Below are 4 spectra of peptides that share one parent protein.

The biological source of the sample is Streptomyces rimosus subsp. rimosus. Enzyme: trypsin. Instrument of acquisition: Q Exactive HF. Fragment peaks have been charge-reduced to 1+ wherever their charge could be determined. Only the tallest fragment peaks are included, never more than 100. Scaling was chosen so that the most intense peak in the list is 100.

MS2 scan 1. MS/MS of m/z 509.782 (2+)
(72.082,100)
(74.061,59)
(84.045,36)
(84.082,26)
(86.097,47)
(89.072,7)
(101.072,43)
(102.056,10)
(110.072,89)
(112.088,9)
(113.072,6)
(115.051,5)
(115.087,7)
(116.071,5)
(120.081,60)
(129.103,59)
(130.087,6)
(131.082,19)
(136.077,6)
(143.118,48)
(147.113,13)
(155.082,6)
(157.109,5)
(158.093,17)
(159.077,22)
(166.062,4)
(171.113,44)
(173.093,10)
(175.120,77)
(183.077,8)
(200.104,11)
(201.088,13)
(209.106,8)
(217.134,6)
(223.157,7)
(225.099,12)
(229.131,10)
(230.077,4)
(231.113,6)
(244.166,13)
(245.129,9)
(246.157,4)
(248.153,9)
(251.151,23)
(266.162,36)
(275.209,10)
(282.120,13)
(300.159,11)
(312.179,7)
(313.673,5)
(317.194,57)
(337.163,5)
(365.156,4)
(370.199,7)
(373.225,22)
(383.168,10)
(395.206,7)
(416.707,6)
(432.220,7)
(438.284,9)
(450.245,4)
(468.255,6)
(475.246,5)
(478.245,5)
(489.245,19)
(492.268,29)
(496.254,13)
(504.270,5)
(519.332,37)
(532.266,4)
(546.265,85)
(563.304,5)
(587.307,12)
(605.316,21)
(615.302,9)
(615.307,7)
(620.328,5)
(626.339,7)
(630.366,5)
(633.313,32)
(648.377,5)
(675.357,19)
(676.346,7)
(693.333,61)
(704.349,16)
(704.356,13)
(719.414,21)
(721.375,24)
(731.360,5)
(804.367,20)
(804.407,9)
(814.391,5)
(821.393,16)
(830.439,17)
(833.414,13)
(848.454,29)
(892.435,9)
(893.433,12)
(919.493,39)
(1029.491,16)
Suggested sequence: VAEAEPFKK
Conf.: 0.99
Next best: none
Matched peaks: 147.113 (y1), 275.209 (y2), 519.332 (y4), 648.377 (y5), 719.414 (y6), 848.454 (y7), 919.493 (y8), 171.113 (b2), 300.159 (b3), 129.103 (y1-H2O), 130.087 (y1-NH3), 630.366 (y5-H2O), 830.439 (y7-H2O), 143.118 (a2), 373.225 (internal PFK), 72.082 (imm V), 84.045 (imm E-H2O), 84.082 (imm K-NH3), 102.056 (imm E), 120.081 (imm F)

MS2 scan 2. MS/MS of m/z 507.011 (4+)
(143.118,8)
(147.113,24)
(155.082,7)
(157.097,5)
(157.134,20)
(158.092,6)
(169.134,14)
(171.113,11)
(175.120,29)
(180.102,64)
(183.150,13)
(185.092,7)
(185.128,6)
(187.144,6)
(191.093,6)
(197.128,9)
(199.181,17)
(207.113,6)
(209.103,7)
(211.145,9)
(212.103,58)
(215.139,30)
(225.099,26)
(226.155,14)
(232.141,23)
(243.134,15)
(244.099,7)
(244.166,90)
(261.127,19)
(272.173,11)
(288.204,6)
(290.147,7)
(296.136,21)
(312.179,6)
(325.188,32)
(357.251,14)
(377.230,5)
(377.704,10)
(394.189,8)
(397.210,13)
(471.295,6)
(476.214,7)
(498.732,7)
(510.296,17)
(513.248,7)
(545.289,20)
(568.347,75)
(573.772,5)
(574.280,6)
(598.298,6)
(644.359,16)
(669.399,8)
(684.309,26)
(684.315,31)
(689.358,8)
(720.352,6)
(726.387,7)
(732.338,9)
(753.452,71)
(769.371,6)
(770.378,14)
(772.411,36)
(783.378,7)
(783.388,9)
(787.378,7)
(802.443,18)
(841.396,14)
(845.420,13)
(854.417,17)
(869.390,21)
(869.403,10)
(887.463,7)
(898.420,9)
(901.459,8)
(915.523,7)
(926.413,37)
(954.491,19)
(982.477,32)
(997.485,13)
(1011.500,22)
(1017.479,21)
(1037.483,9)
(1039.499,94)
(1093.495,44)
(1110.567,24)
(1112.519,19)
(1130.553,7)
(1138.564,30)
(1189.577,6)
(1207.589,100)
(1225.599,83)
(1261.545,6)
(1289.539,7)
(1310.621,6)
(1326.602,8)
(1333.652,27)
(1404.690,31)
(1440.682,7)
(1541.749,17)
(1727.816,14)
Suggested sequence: LGYERPEHGVSMTPNIPK
Conf.: 0.99
Next best: none
Matched peaks: 147.113 (y1), 244.166 (y2), 357.251 (y3), 471.295 (y4), 568.347 (y5), 669.399 (y6), 887.463 (y8), 171.113 (b2), 845.420 (b7), 982.477 (b8), 1039.499 (b9), 1138.564 (b10), 1225.599 (b11), 226.155 (y2-H2O), 1207.589 (b11-H2O), 143.118 (a2), 1011.500 (a9), 1110.567 (a10), 325.188 (internal PNI)

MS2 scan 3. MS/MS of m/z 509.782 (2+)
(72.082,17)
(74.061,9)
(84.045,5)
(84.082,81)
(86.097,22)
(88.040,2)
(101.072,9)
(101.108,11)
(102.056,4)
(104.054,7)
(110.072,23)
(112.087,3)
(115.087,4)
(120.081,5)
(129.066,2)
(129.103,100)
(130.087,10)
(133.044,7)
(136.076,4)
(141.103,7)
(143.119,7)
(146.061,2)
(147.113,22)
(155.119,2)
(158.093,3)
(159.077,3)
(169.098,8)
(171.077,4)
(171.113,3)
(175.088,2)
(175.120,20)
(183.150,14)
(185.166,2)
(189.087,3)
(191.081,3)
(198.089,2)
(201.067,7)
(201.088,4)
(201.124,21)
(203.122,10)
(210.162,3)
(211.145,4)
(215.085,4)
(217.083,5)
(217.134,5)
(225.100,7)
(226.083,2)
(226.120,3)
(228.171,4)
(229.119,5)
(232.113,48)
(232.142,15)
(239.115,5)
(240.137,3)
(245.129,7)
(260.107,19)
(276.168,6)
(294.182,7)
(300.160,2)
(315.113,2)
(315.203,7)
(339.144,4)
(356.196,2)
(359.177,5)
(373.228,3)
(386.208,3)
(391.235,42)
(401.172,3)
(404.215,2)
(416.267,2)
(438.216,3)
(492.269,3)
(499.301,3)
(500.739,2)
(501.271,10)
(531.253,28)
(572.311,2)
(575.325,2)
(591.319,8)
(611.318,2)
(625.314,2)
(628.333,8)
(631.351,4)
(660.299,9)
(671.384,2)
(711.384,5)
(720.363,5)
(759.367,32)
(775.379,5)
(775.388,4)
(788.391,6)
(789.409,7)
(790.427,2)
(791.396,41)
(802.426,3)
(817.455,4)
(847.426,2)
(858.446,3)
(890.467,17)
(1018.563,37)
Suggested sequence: KVAEAEPFK
Conf.: 0.99
Next best: none
Matched peaks: 147.113 (y1), 294.182 (y2), 391.235 (y3), 591.319 (y5), 720.363 (y6), 791.396 (y7), 890.467 (y8), 228.171 (b2), 628.333 (b6), 129.103 (y1-H2O), 130.087 (y1-NH3), 210.162 (b2-H2O), 211.145 (b2-NH3), 101.108 (a1), 501.271 (prec-NH3++), 1018.563 (prec), 72.082 (imm V), 84.045 (imm E-H2O), 84.082 (imm K-NH3), 102.056 (imm E), 120.081 (imm F)

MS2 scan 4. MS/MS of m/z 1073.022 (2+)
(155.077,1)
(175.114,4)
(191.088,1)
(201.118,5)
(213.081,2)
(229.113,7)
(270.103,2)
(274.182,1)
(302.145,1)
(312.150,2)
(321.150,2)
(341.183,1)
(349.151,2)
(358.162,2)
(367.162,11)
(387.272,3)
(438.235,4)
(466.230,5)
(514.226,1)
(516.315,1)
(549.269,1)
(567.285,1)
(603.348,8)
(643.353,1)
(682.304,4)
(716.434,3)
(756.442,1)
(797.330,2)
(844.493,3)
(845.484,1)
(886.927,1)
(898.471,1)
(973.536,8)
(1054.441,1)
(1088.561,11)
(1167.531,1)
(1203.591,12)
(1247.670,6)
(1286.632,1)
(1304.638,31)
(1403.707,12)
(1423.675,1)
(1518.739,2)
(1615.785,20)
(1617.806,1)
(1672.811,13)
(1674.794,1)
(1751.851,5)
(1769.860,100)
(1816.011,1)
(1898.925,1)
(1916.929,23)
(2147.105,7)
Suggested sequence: EVFPGPDVTDDEQISELVR
Conf.: 0.99
Next best: none
Matched peaks: 387.272 (y3), 516.315 (y4), 603.348 (y5), 716.434 (y6), 844.493 (y7), 973.536 (y8), 1088.561 (y9), 1203.591 (y10), 1304.638 (y11), 1403.707 (y12), 1518.739 (y13), 1615.785 (y14), 1672.811 (y15), 1769.860 (y16), 1916.929 (y17), 1286.632 (y11-H2O), 1751.851 (y16-H2O), 1898.925 (y17-H2O), 367.162 (internal PGPD), 466.230 (internal PGPDV)

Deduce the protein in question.
Choline oxidase (codA, A0ABY3YZV9).

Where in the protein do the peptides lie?
LGYERPEHGVSMTPNIPK (341-358), KVAEAEPFK (403-411), VAEAEPFKK (404-412), EVFPGPDVTDDEQISELVR (417-435).

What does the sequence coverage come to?
47/514 residues (9%).